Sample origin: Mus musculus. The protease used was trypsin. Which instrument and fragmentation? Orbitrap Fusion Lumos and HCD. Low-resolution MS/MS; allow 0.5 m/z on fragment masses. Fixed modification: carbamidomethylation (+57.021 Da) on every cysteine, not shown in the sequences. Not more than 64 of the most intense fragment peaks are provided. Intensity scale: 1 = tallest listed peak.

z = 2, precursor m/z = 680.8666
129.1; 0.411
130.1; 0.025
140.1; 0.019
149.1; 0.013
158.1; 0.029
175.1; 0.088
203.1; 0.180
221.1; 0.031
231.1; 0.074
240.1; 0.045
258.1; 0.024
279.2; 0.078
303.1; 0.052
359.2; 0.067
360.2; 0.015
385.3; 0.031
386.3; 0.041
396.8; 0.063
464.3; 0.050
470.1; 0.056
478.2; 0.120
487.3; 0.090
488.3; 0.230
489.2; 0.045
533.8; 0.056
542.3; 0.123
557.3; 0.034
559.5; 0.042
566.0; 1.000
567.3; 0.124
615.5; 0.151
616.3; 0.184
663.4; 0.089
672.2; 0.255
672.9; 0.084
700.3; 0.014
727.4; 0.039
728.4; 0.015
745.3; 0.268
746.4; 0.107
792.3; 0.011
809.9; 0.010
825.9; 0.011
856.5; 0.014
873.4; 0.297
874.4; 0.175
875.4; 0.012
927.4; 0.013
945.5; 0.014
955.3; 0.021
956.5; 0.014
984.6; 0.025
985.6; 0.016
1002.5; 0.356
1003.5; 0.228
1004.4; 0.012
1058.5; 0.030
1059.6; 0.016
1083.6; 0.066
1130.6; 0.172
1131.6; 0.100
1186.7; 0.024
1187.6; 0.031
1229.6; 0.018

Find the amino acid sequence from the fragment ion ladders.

At charge 2+, a precursor m/z of 680.8666 gives a neutral mass of 1359.719 Da.

In the y series, reading runs from the C-terminus and begins at water plus a proton (19.018):
y1 175.1: +156.1 = R
y2 303.1: +128.0 = K/Q
y4 487.3: +184.2 = a gap, perhaps A + L/I, or P + S
y6 745.3: +258.0 = tentatively E + E
y7 873.4: +128.1 = K/Q
y8 1002.5: +129.1 = E
y9 1130.6: +128.1 = K/Q
Step from the last y ion to MH+: 230.1 = a gap, perhaps D + D, or E + T, or M + V

Start at 1.007 (a proton) and follow the b series from the N-terminus:
b2 231.1: +230.1 = a gap, perhaps D + D, or E + T, or M + V
b3 359.2: +128.1 = K/Q
b4 488.3: +129.1 = E
b? 945.5: +457.2 = a stretch of undetermined residues
b? 1058.5: +113.0 = L/I
b? 1186.7: +128.2 = K/Q
Gap from the last b ion to MH+ - H2O: 156.0 = R

Given the precursor mass, the b ion at 945.5 and the y ion at 487.3 break bonds that are 71.1 apart: A

So far the sequence reads (230.1 Da)(K/Q)E(K/Q)(258.0 Da)AL(K/Q)R, with masses in place of the unread parts. Read L as L or I.

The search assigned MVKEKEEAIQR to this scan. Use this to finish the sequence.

MV accounts for the 230.1 gap (calc. 230.109).
EE accounts for the 258.0 gap (calc. 258.085).
Its calculated mass is 1359.718 Da, and the precursor gives 1359.719.

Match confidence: high, 99%
Explained peaks: y9++ 566.0; y8+ 1002.5; y7+ 873.4; y6+ 745.3; b4+ 488.3; y8+ isotope 1003.5; y5+ or b5+ 616.3; a2+ 203.1; y9+ 1130.6; y10++ 615.5; y6+ isotope 746.4; y9+ isotope 1131.6; y4+ 487.3; y1+ 175.1; b2+ 231.1; b3+ 359.2; y2+ 303.1; b4+ isotope 489.2; b9+ 1058.5; y1-NH3+ 158.1; y8-H2O+ 984.6; b10+ 1186.7; b9+ isotope 1059.6; b3+ isotope 360.2; b8+ 945.5